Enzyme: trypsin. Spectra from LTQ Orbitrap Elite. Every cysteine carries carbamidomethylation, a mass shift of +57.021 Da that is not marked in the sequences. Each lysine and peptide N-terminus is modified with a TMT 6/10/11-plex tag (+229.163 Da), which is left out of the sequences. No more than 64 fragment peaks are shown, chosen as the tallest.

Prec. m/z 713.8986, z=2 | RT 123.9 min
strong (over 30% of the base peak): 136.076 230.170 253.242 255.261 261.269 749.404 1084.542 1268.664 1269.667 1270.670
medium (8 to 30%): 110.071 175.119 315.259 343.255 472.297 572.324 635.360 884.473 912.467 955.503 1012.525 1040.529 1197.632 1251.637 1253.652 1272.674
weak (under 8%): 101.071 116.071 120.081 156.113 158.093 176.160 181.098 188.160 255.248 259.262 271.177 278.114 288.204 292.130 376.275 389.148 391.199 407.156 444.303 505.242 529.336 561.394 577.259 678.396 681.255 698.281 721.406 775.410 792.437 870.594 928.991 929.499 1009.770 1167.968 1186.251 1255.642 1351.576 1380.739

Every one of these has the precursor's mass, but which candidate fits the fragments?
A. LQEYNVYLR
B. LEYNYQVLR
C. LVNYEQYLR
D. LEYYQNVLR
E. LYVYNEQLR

Option B, LEYNYQVLR. Looking at matched b and y ions, we get 4 for A, 12 for B, 4 for C, 9 for D and 4 for E.

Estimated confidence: very strong
Assignments: 175.12 = y1, 288.20 = y2, 678.40 = y5, 792.44 = y6, 955.50 = y7, 1084.54 = y8, 343.26 = b1, 472.30 = b2, 635.36 = b3, 749.40 = b4, 912.47 = b5, 1040.53 = b6, 158.09 = y1-NH3, 271.18 = y2-NH3, 775.41 = y6-NH3, 315.26 = a1, 444.30 = a2, 721.41 = a4, 884.47 = a5, 1012.53 = a6, 389.15 = int(EYN-H2O), 391.20 = int(YQV), 407.16 = int(EYN), 505.24 = int(NYQV), 101.07 = imm(Q), 136.08 = imm(Y), 230.17 = cleaved tag